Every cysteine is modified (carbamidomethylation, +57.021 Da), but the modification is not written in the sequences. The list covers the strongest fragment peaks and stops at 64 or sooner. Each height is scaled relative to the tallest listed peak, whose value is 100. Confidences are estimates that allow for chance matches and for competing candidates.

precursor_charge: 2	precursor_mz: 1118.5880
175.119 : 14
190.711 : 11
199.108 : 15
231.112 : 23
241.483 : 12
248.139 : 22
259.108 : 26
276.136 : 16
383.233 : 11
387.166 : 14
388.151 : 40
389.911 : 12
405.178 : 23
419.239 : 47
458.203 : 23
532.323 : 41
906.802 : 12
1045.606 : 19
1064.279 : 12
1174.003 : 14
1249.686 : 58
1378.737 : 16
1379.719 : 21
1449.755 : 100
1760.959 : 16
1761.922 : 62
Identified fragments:
175.119,y1
199.108,PT internal
248.139,a2
259.108,b2-NH3
276.136,b2
387.166,b3-H2O
388.151,b3-NH3
405.178,b3
419.239,y3
458.203,b4-H2O
532.323,y4
1045.606,y9
1249.686,y11
1378.737,y12
1449.755,y13
1760.959,y16
Possible identities:
1. QFEAPTLAEGFSAILEIPFR, firm, 99%
Mods: none
Precursor mass error: +1.7 ppm
Intensity explained: 72%
Bonds covered: 10 of 19
Taxon: Homo sapiens
Measured neutral mass: 2235.161 Da

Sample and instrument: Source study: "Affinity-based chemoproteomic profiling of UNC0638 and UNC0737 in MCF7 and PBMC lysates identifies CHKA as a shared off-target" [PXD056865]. The sample was taken from Homo sapiens. The sample: strain: MCF7; material: whole cell lysate; extract: affinity pull-down on immobilised UNC0965 (biotinylated UNC0638). The protein sample was treated with trypsin for digestion. Which instrument? Q Exactive. The peak lists were processed by MaxQuant, which moves fragments of known charge to their 1+ m/z.